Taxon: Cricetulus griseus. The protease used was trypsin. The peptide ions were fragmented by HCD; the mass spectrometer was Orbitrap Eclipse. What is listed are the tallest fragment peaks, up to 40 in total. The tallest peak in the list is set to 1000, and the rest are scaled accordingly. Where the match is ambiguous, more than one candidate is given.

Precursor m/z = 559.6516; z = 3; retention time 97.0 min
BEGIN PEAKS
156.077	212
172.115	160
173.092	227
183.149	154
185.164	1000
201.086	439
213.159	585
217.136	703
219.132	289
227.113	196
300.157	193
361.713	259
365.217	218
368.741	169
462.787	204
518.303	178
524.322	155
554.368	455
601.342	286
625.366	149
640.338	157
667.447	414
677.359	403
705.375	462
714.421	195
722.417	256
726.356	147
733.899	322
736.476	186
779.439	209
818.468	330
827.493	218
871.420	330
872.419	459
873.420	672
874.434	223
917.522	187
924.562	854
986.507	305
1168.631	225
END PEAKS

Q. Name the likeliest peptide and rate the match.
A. KGLIAAIC(+57.02)AGPTALLAH, high

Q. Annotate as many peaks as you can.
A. 156.08: y1; 227.11: y2; 361.71: y7²⁺; 524.32: y5; 554.37: b6; 625.37: y6; 667.45: b7; 722.42: y7; 779.44: y8

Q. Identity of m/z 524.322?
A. The peak at m/z 524.322 is the ion y5, which here means the last 5 residues (ALLAH), charge 1+.

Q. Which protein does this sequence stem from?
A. protein deglycase (Park7, G3IEU2), residues 99 to 115.

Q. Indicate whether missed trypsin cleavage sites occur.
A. 1, namely after K1.

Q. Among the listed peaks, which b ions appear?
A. b6 and b7.